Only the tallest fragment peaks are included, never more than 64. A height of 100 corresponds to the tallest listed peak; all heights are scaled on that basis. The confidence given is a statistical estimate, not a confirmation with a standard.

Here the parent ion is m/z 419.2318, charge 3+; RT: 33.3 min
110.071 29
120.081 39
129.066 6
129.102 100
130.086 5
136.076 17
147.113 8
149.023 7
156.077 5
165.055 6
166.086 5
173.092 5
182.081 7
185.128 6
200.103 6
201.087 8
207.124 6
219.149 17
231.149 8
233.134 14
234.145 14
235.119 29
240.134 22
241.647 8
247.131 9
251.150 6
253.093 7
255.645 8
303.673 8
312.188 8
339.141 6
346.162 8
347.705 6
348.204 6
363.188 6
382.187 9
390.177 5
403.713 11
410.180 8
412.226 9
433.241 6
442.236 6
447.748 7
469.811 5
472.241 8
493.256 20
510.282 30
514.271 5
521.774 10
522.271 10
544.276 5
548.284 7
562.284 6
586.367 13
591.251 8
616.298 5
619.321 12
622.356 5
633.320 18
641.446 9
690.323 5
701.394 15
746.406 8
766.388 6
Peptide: KFPHLAEAQKS (99%)
Mass error: +1.2 ppm; Intensity explained: 40%; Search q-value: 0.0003; Protein: Large ribosomal subunit protein uL29m (MRPL47, Q9HD33); Species: Homo sapiens; Order not fixed by the main ion series: K1-P3, K10-S11
Peaks accounted for:
y2 234.145
y4 433.241
y5 562.284
y6 633.320
y7 746.406
y8²⁺ 442.236
b4 510.282
b4²⁺ 255.645
b5²⁺ 312.188
b6²⁺ 347.705
b7²⁺ 412.226
b8²⁺ 447.748
y3-NH3²⁺ 173.092
y5-H2O 544.276
y6-NH3 616.298
b4-NH3 493.256
b4-NH3²⁺ 247.131
b5-NH3²⁺ 303.673
b7-NH3²⁺ 403.713
internal PHL 348.204
internal FPH 382.187
internal PHLAE 548.284
internal PHLAEA 619.321
imm H 110.071
imm F 120.081

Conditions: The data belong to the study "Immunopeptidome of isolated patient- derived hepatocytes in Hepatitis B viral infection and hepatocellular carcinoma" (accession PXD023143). Sample origin: Homo sapiens. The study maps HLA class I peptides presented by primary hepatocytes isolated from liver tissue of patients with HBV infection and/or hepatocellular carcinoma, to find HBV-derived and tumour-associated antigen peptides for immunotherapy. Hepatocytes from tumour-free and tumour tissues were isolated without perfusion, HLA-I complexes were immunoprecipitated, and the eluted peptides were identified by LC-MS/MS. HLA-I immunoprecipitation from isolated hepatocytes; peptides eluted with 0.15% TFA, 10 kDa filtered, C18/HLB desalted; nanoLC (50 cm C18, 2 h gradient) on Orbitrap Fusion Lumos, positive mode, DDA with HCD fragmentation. Experimental condition: extract: HLA-I bound peptides (immunoprecipitation). Was there a digestion step? No, the peptides were measured without protease treatment. Acquisition details: instrument Orbitrap Fusion Lumos, fragmentation HCD.